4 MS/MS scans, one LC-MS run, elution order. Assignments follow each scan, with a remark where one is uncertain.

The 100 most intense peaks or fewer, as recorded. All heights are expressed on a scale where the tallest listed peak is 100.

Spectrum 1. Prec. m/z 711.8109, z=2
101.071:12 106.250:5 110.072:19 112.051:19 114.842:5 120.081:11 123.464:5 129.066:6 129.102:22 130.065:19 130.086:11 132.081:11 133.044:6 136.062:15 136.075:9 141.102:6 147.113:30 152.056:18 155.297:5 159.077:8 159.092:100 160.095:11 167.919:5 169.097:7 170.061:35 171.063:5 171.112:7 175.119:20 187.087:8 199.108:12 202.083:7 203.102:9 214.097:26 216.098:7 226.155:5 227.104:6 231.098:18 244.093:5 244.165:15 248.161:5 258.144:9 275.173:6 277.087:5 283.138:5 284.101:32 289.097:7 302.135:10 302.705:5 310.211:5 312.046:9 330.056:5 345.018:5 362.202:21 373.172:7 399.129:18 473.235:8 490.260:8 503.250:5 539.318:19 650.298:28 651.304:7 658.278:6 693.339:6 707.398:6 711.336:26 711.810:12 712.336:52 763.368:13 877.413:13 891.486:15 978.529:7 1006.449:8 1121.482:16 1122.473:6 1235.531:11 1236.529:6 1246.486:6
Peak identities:
y1 +K 147.113
y2 +Q 275.173
y3 +S 362.202
y4 +Q 490.260
y5 +C(+57.02) 650.298
y6 +L 763.368
y7 +N 877.413
y8 +E 1006.449
y9 +D 1121.482
y10 +N 1235.531
y1-H2O 129.102
y1-NH3 130.086
y2-NH3 258.144
y4-NH3 473.235
b2-NH3 284.101
b3-NH3 399.129
imm. Q 101.071
imm. C(cam) 133.044
imm. W 159.092
imm. W isotope 160.095
y5 isotope 651.304
y10 isotope 1236.529
Assignment: WNDENLC(+57.02)QSQK isolated at M+1
Assignment confidence: very strong, 99%
Molecular formula: C58H88N18O22S
Share of listed intensity explained: 40%
Residues the ladder does not order: none

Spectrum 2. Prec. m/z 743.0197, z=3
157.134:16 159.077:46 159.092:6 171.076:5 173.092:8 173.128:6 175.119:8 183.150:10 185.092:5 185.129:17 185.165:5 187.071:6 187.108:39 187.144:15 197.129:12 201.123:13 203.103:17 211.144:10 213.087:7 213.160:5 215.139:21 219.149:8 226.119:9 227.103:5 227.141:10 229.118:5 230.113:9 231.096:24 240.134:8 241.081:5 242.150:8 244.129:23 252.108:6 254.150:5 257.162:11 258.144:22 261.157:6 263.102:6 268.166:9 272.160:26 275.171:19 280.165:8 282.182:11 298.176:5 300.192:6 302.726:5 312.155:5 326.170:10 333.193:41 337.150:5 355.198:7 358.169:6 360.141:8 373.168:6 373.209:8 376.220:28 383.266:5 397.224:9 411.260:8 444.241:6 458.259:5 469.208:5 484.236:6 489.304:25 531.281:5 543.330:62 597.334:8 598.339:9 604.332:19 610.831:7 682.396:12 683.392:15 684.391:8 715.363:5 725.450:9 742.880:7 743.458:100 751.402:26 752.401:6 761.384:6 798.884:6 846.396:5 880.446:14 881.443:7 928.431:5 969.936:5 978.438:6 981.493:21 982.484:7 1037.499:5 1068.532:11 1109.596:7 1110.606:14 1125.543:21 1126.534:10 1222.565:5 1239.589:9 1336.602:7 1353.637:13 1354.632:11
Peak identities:
y2 +QK 275.171
y3 +T 376.220
y4 +L 489.304
y5 +D 604.332
y6 +F 751.402
y7 +E 880.446
y8 +T 981.493
y9 +S 1068.532
y10 +G 1125.543
y11 +N 1239.589
y12 +N 1353.637
y14²⁺ +GK(+58.01) 798.884
y17²⁺ +TEE 978.438
b2 +SA 159.077
b3 +L 272.160
b4 +T 373.209
y2-H2O 257.162
y2-NH3 258.144
y11-NH3 1222.565
y12-NH3 1336.602
y17-NH3²⁺ 969.936
b3-H2O 254.150
b4-H2O 355.198
b5-H2O 484.236
internal TEE 360.141
y6 isotope 752.401
y7 isotope 881.443
y12 isotope 1354.632
Assignment: SALTEEGK(+58.01)NNGSTEFDLTQK
Assignment confidence: moderate, 75%

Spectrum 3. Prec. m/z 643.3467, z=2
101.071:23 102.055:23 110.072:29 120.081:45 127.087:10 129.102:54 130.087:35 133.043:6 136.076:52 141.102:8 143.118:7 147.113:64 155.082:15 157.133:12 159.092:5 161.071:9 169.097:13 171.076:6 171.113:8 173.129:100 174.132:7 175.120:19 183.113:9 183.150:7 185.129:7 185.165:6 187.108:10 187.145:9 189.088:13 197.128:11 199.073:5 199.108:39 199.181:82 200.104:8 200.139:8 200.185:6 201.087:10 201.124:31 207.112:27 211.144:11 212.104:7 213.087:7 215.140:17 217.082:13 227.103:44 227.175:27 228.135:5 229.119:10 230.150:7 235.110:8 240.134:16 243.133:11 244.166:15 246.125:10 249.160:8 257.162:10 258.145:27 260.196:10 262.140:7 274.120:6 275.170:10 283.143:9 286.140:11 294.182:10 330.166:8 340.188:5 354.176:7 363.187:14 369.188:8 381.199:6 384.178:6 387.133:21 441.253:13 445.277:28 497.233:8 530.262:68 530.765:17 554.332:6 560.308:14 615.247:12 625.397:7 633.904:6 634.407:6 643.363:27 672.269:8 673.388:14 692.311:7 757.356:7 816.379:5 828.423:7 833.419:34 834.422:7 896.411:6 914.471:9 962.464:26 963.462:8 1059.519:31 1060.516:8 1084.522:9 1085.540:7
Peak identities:
y1 +K 147.113
y2 +Q 275.170
y4 +GL 445.277
y5 +D 560.308
y6 +L 673.388
y7 +C(+57.02) 833.419
y8 +E 962.464
y9 +P 1059.519
y9²⁺ 530.262
b2 +LL 227.175
y1-H2O 129.102
y1-NH3 130.087
y2-H2O 257.162
y2-NH3 258.145
a2 199.181
internal LDG 286.140
internal LPE 340.188
internal PEC(+57.02) 387.133
internal PEC(+57.02)LD 615.247
internal PEC(+57.02)LDG 672.269
imm. Q 101.071
imm. E 102.055
imm. C(cam) 133.043
a2 isotope 200.185
y9²⁺ isotope 530.765
y7 isotope 834.422
y8 isotope 963.462
y9 isotope 1060.516
Assignment: LLPEC(+57.02)LDGLQK
Assignment confidence: very strong, 99%
Molecular formula: C56H96N14O18S
Mass error: +3.2 ppm
Share of listed intensity explained: 41%
Cleavage: one end was not made by the enzyme
Residues the ladder does not order: G8-L9

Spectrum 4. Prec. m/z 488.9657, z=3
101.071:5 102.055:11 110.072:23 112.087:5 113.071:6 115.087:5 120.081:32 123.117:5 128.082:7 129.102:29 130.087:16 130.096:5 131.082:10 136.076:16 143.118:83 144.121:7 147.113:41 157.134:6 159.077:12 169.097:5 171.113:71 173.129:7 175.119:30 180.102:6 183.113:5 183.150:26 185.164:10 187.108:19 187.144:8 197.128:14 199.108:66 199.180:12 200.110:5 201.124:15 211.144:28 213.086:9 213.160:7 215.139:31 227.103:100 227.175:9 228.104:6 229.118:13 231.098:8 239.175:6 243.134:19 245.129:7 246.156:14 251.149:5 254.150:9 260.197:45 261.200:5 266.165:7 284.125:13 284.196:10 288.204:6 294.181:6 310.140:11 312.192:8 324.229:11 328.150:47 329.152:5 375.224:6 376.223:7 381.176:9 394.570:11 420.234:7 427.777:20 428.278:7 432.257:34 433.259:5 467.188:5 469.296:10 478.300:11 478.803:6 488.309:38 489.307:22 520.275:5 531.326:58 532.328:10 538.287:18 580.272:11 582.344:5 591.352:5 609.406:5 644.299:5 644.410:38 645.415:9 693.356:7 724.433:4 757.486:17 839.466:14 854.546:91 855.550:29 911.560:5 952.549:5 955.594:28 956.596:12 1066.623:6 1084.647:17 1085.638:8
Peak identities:
y1 +R 175.119
y2 +A 246.156
y3 +K(+58.01) 432.257
y4 +V 531.326
y4²⁺ 266.165
y5 +I 644.410
y6 +L 757.486
y7 +P 854.546
y7²⁺ 427.777
y8 +T 955.594
y8²⁺ 478.300
y10²⁺ +PE 591.352
y10³⁺ 394.570
b2 +GL 171.113
b3 +L 284.196
y8-H2O²⁺ 469.296
y9-H2O 1066.623
y10-H2O²⁺ 582.344
a2 143.118
internal TPL-H2O 294.181
internal PET-H2O 310.140
internal TPL 312.192
internal LLP 324.229
internal PET 328.150
internal PETPL 538.287
imm. E 102.055
imm. R-NH3 112.087
a2 isotope 144.121
internal PET isotope 329.152
y7²⁺ isotope 428.278
y3 isotope 433.259
y8²⁺ isotope 478.803
y4 isotope 532.328
y5 isotope 645.415
y7 isotope 855.550
y8 isotope 956.596
Assignment: GLLPETPLIVK(+58.01)AR
Assignment confidence: moderate, 75%

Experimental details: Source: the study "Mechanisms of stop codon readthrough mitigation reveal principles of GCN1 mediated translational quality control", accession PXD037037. Species in the dataset: Caenorhabditis elegans and Homo sapiens. Enzymatic digestion was performed using trypsin. Instrument = Q Exactive HF; fragmentation = HCD.